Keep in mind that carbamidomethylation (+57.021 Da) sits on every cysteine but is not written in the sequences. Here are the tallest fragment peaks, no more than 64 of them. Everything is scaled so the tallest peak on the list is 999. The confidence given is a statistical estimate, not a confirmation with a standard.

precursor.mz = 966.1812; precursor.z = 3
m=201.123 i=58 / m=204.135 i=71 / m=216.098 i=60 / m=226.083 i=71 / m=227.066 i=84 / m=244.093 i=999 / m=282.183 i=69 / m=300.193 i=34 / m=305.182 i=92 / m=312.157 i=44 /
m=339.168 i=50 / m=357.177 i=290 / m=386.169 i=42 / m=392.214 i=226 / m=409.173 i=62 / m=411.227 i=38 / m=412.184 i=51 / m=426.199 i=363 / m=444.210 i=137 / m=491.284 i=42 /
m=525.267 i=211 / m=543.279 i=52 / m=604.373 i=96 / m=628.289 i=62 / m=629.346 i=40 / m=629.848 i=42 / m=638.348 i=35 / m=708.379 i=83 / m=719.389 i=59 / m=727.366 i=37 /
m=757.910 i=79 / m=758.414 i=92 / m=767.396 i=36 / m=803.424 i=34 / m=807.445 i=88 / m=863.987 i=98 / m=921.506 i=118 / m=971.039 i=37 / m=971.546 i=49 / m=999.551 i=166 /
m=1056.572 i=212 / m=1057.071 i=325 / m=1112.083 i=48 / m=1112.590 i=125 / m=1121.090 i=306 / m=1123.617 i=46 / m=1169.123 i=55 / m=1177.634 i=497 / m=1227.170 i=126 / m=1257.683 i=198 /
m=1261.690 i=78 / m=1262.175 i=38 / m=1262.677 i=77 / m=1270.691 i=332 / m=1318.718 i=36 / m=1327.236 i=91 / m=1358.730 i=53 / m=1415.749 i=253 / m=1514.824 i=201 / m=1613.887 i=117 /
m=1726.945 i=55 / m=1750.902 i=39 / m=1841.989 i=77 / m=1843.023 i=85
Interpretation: DQLSVLENGVDIVVGTPGRLDDLVSTGK (very high)
Calculated mass: 2895.5189 Da; Precursor mass error: +1.0 ppm; Cleavages seen: 21 of 27; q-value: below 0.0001; Protein: ATP-dependent RNA helicase DDX1 (DDX1, Q92499); Residues: 331-358; Species: Homo sapiens; Observed mass: 2895.522 Da
Explained peaks:
201.12	int. LS
204.14	y2
216.10	a2
226.08	b2-H2O
227.07	b2-NH3
244.09	b2
282.18	int. LSV-H2O
300.19	int. LSV
305.18	y3
339.17	b3-H2O
357.18	b3
386.17	int. NGVD
392.21	y4
426.20	b4-H2O
444.21	b4
491.28	y5
525.27	b5-H2O
543.28	b5
604.37	y6
629.35	y12++
629.85	y12++ 13C
638.35	b6-H2O
708.38	y14++
719.39	y7
757.91	y15++
758.41	y15++ 13C
767.40	b7-H2O
807.45	y16++
863.99	y17++
921.51	y18++
971.04	y19++
971.55	y19++ 13C
999.55	y20++
1056.57	y21++
1057.07	y21++ 13C
1112.08	y22-H2O++
1112.59	y22-NH3++
1121.09	y22++
1169.12	y23-NH3++
1177.63	y23++
1227.17	y24++
1257.68	y12
1261.69	y25-H2O++
1262.18	y25-NH3++
1262.68	y25-NH3++ 13C
1270.69	y25++
1318.72	y26-NH3++
1327.24	y26++
1358.73	y13
1415.75	y14
1514.82	y15
1613.89	y16
1841.99	y18

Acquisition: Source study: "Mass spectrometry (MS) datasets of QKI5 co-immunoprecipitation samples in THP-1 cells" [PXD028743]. Source organism: Homo sapiens. The enzyme used for digestion was trypsin. Instrument and fragmentation method: Q Exactive, HCD.